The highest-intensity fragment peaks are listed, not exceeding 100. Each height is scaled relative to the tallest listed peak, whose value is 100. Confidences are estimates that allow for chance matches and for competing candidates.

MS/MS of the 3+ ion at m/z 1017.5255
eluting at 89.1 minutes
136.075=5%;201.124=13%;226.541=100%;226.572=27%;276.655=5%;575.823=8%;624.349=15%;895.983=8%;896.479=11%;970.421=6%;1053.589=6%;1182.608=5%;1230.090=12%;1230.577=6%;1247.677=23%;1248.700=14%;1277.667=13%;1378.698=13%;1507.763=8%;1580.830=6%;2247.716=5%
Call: DITSGNVYEAPLPIGFEPPPGFSRPAPPK
ID confidence: toss-up
Precursor neutral mass: 3049.555 Da
Explained peaks: 1053.589 is y_10, 575.823 is y_11 2+, 1247.677 is y_12, 624.349 is y_12 2+, 1580.830 is y_15, 895.983 is y_17 2+, 1182.608 is y_22 2+, 201.124 is a_2, 136.075 is immonium Y, 896.479 is y_17 2+ M+1

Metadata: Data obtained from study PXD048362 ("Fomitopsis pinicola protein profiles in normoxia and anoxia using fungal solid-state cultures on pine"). This one is from Fomitopsis pinicola. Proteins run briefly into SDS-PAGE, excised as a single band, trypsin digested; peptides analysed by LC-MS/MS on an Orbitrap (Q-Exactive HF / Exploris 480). Enzymatic digestion was performed using trypsin. Acquired on Orbitrap Exploris 480.